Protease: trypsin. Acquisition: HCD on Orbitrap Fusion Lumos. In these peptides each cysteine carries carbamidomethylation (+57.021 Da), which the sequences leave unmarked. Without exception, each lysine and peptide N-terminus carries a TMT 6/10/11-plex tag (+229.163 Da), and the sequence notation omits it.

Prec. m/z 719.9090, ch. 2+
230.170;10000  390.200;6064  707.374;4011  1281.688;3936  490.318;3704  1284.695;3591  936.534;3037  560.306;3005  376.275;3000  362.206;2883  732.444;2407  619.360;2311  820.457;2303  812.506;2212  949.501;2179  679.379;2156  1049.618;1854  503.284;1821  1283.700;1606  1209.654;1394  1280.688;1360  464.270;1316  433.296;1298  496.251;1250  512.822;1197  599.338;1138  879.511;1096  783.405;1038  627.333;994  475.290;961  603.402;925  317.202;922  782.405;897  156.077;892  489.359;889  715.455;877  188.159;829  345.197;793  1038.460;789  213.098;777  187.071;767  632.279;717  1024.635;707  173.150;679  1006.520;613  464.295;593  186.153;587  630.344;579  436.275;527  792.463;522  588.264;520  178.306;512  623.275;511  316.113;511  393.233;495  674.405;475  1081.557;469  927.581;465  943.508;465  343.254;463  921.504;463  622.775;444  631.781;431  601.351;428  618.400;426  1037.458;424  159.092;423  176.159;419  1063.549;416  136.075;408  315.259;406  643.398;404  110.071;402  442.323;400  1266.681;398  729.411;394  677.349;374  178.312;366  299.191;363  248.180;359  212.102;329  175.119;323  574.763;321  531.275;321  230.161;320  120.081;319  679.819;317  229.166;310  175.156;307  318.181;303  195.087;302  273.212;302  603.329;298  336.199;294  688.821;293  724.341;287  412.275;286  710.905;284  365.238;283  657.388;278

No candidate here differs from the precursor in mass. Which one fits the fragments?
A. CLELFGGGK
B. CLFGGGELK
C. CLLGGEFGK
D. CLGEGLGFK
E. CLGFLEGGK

Choice E, CLGFLEGGK. b and y ion matches: 10 for A, 10 for B, 8 for C, 8 for D and 16 for E.

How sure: 99%
Fragment ions:
230.170	whole tag
390.200	b(1)
707.374	b(4)
490.318	y(3)
936.534	y(7)
560.306	b(3)
376.275	y(1)
362.206	a(1)
732.444	y(5)
619.360	y(4)
820.457	b(5)
949.501	b(6)
679.379	a(4)
1049.618	y(8)
503.284	b(2)
433.296	y(2)
879.511	y(6)
475.290	a(2)
187.071	EG internal
1006.520	b(7)
792.463	a(5)
921.504	a(6)
601.351	y(4)-18
1063.549	b(8)
120.081	immonium F
318.181	LGF internal
710.905	prec-18^2+